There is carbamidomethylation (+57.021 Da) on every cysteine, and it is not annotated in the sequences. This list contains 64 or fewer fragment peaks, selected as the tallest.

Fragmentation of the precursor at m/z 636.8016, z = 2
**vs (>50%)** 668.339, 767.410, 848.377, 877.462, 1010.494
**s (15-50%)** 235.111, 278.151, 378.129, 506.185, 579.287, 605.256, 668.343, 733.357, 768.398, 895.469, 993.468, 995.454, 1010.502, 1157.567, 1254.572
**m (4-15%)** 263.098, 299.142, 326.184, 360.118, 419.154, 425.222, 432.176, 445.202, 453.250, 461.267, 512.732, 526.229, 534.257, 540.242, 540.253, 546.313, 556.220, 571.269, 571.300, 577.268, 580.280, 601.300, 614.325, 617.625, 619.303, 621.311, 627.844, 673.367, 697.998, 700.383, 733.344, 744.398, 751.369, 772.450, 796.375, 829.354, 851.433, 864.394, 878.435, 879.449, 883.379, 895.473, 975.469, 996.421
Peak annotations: 278.151 -> y2, 425.222 -> y3, 540.253 -> y4, 668.343 -> y5, 767.410 -> y6, 895.469 -> y7, 1010.494 -> y8, 1157.567 -> y9, 579.287 -> y9^2, 263.098 -> b2, 378.129 -> b3, 506.185 -> b4, 605.256 -> b5, 733.357 -> b6, 848.377 -> b7, 995.454 -> b8, 877.462 -> y7-H2O, 878.435 -> y7-NH3, 993.468 -> y8-NH3, 360.118 -> b3-H2O, 235.111 -> a2
Top candidate: N(deam)FDQVKDFMK [99%]
Calculated mass: 1271.5856 Da; Matched intensity: 55%; Cleavages seen: 8 of 9; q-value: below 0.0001; Species: Chryseobacterium nematophagum; Neutral mass: 1271.589 Da; Order not fixed by the main ion series: M9-K10

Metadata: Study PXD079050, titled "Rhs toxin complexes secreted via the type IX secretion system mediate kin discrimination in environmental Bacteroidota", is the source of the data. The sample originates from Chryseobacterium nematophagum. The sample: material: culture supernatant (secreted proteins); genotype: wild type; time: overnight culture; extract: TCA precipitation. The protease here was trypsin. Instrument: timsTOF HT.